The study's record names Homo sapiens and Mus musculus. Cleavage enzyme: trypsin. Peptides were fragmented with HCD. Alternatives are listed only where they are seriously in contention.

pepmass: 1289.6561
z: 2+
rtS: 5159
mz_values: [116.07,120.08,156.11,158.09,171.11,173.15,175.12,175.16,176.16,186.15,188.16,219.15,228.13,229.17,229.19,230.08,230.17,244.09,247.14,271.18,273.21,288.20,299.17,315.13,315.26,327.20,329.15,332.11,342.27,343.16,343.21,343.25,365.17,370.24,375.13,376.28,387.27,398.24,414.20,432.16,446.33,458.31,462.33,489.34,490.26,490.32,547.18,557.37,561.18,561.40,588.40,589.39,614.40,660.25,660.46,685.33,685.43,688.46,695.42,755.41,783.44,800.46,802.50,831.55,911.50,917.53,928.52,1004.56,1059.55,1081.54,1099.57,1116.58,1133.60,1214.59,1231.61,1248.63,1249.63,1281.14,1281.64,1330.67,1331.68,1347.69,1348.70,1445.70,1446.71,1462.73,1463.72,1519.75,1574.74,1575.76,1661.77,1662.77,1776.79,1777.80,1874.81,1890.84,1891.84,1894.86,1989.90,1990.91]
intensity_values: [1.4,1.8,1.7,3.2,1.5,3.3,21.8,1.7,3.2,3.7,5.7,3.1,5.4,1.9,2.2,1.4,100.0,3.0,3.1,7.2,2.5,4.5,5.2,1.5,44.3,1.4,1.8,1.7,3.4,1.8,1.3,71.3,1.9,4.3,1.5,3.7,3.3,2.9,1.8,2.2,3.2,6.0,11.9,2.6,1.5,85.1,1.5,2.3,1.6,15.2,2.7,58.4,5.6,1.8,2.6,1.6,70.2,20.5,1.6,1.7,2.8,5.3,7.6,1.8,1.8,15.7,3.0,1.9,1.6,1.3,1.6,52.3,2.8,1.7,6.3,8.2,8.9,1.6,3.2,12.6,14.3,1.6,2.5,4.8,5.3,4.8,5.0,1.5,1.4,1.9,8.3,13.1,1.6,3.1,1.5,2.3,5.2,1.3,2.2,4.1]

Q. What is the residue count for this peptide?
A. It contains 22 residues.

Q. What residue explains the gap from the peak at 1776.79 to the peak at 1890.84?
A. The step is 114.05; asparagine (N) has residue mass 114.04 and matches it.

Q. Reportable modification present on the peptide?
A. Yes, it has a TMT 6/10/11-plex tag on the N-terminus.

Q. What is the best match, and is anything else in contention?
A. [TMT6plex]-IFVVNDSEDVDGMQDAGVAVLR [0.99]

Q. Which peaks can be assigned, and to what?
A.
ion	m/z
immonium F	120.08
y1-NH3	158.09
VA internal	171.11
y1	175.12
FV-CO internal	219.15
AGV internal	228.13
ND internal	230.08
tag ion	230.17
QD internal	244.09
FV internal	247.14
y2-NH3	271.18
y2	288.20
AGVA internal	299.17
QDA internal	315.13
a1	315.26
GVAV internal	327.20
VND internal	329.15
DSE internal	332.11
b1	343.25
y3-NH3	370.24
MQD internal	375.13
y3	387.27
DGMQ internal	432.16
y4	458.31
a2	462.33
b2	490.32
y5	557.37
a3	561.40
b3	589.39
y6	614.40
a4	660.46
y7	685.43
b4	688.46
y8-NH3	783.44
y8	800.46
b5	802.50
y9-NH3	911.50
b6	917.53
y9	928.52
b7	1004.56
y11	1116.58
b8	1133.60
y12-NH3	1214.59
y12	1231.61
b9	1248.63
b9 M+1	1249.63
parent-NH3++	1281.14
parent-NH3++ M+1	1281.64
y13	1330.67
y13 M+1	1331.68
b10	1347.69
b10 M+1	1348.70
y14	1445.70
y14 M+1	1446.71
b11	1462.73
b12	1519.75
y15	1574.74
y15 M+1	1575.76
y16	1661.77
y16 M+1	1662.77
y17	1776.79
y17 M+1	1777.80
y18	1890.84
y19	1989.90
y19 M+1	1990.91

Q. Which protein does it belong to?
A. UDP-glucose:glycoprotein glucosyltransferase 1 (UGGT1, Q9NYU2, Homo sapiens), residues 532 to 553 (other genes whose proteins hold it: 1).